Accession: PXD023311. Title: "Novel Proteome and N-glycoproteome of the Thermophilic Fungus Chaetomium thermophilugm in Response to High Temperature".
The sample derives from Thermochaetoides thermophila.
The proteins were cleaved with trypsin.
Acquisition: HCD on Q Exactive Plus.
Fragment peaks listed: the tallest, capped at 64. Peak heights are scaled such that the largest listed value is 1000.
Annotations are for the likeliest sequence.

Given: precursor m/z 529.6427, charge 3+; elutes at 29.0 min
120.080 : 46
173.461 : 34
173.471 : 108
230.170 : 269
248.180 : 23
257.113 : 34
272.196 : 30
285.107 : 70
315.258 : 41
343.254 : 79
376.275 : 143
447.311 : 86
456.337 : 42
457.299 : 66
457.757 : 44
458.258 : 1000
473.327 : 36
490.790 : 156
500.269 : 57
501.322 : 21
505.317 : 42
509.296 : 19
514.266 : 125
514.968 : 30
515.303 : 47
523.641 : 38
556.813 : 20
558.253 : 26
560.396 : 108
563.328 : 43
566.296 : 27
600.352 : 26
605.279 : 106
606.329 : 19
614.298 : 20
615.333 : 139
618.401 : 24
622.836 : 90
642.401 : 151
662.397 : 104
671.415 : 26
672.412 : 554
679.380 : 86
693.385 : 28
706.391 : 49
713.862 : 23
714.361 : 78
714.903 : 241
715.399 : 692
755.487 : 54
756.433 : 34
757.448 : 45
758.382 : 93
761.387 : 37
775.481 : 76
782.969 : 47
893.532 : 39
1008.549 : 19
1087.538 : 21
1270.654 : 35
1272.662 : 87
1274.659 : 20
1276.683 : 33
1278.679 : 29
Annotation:
m/z 376.275: y1
m/z 447.311: y2
m/z 560.396: y3
m/z 458.258: y6(2+)
m/z 566.296: y8(2+)
m/z 622.836: y9(2+)
m/z 343.254: b1
m/z 456.337: b2
m/z 672.412: b4
m/z 315.258: a1
m/z 523.641: precursor-18(3+)
m/z 120.080: imm. F
m/z 230.170: intact tag
Peptide call: (+229.16)-IITDGFEIAK(+229.16) with a sodium ion in place of a proton (+21.982 Da) (unlocalised)
How sure: 90%
Protein: T-complex protein 1 subunit zeta (CTHT_0019120, G0S2Z9); Protein's organism: Chaetomium thermophilum; Measured neutral mass: 1585.906 Da